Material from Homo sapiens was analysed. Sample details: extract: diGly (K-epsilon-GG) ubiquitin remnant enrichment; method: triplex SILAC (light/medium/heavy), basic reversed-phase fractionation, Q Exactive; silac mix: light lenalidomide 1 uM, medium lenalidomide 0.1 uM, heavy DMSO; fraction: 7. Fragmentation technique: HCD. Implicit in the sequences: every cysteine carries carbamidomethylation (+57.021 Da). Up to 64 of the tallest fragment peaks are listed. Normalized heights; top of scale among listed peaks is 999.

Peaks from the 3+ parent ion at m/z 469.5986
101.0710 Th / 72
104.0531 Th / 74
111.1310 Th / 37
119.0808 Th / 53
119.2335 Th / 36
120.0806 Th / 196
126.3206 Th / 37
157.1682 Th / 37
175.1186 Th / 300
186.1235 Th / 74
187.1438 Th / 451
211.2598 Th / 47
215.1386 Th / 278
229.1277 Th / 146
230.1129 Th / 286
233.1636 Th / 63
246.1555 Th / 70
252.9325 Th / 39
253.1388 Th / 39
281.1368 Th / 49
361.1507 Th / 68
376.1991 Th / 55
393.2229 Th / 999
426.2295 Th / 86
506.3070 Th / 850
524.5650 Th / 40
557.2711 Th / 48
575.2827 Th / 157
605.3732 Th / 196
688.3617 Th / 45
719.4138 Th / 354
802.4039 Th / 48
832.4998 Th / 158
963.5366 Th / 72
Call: TLTQMLNVIFAR
Match confidence: almost certain
Mods: none
Formula: C63H107N17O17S
Explained intensity: 90%
Bond coverage: 9 of 11
Protein: Brefeldin A-inhibited guanine nucleotide-exchange protein 1 (ARFGEF1, Q9Y6D6)
Position in protein: 197-208
Organism: Homo sapiens
Order not fixed by the main ion series: T1-L2, T3-Q4
Peak annotations:
- 175.1186: y1
- 246.1555: y2
- 393.2229: y3
- 506.3070: y4
- 605.3732: y5
- 719.4138: y6
- 832.4998: y7
- 963.5366: y8
- 215.1386: b2
- 575.2827: b5
- 688.3617: b6
- 802.4039: b7
- 229.1277: y2-NH3
- 376.1991: y3-NH3
- 426.2295: b4-H2O
- 557.2711: b5-H2O
- 187.1438: a2
- 230.1129: internal-TQ
- 361.1507: internal-TQM
- 101.0710: imm. Q
- 104.0531: imm. M
- 120.0806: imm. F